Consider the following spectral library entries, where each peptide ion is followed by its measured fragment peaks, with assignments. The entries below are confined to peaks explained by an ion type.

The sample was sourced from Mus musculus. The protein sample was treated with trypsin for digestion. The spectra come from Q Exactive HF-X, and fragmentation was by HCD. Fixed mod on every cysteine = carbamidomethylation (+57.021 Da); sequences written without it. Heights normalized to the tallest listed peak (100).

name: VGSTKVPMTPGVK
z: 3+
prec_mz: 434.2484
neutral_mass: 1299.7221
mzs: [104.053, 129.102, 130.086, 147.113, 157.097, 365.201, 400.256, 455.260, 473.272, 501.307, 601.334, 729.398, 828.462]
intensities: [100, 37, 7, 12, 5, 6, 16, 6, 10, 5, 9, 29, 5]
assignment: ["imm(M)", "a2", "y1-NH3", "y1", "b2", "y7^2", "y4", "b5-H2O", "b5", "y5", "y12^2", "y7", "y8"]
Probability correct: 0.99